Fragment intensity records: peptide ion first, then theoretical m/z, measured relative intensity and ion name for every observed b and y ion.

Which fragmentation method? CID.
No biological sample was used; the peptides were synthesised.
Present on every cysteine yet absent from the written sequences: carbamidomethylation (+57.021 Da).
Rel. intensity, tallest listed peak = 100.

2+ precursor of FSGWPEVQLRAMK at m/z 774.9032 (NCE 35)
292.129; I=2 (b3)
349.190; I=2 (y3)
478.208; I=10 (b4)
505.292; I=5 (y4)
536.303; I=28 (y9²⁺)
600.812; I=1 (b10²⁺)
618.376; I=6 (y5)
629.342; I=8 (y10²⁺)
636.330; I=2 (b11²⁺)
657.853; I=8 (y11²⁺)
701.850; I=10 (b12²⁺)
704.304; I=3 (b6)
746.434; I=13 (y6)
803.372; I=2 (b7)
845.503; I=10 (y7)
931.431; I=2 (b8)
974.545; I=6 (y8)
1044.515; I=2 (b9)
1071.598; I=100 (y9)
1200.616; I=3 (b10)
1271.653; I=2 (b11)
1402.694; I=5 (b12)

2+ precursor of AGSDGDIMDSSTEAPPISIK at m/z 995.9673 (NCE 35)
347.229; I=8 (y3)
503.173; I=3 (b6)
557.366; I=5 (y5)
616.257; I=5 (b7)
654.419; I=100 (y6)
725.456; I=25 (y7)
747.298; I=6 (b8)
830.909; I=1 (y16²⁺)
854.498; I=8 (y8)
862.325; I=11 (b9)
931.938; I=2 (y18²⁺)
949.357; I=5 (b10)
955.546; I=13 (y9)
960.449; I=1 (y19²⁺)
1036.389; I=3 (b11)
1042.578; I=13 (y10)
1129.610; I=20 (y11)
1137.436; I=2 (b12)
1244.637; I=28 (y12)
1266.479; I=12 (b13)
1337.516; I=52 (b14)
1375.677; I=35 (y13)
1434.569; I=2 (b15)
1488.761; I=8 (y14)
1603.788; I=1 (y15)
1644.706; I=14 (b17)
1660.810; I=2 (y16)
1731.738; I=2 (b18)
1844.822; I=3 (b19)

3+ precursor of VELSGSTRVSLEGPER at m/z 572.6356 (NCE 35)
201.111; I=5 (y3²⁺)
229.118; I=12 (b2)
229.622; I=2 (y4²⁺)
342.202; I=4 (b3)
401.214; I=2 (y3)
415.722; I=1 (b8²⁺)
429.234; I=4 (b4)
458.236; I=8 (y4)
465.256; I=3 (b9²⁺)
486.256; I=4 (b5)
508.772; I=4 (b10²⁺)
521.786; I=2 (y9²⁺)
565.314; I=2 (b11²⁺)
587.278; I=4 (y5)
615.826; I=6 (y11²⁺)
629.836; I=7 (b12²⁺)
644.336; I=17 (y12²⁺)
658.346; I=2 (b13²⁺)
687.852; I=38 (y13²⁺)
700.362; I=2 (y6)
744.394; I=100 (y14²⁺)
787.394; I=3 (y7)
808.916; I=8 (y15²⁺)
886.463; I=1 (y8)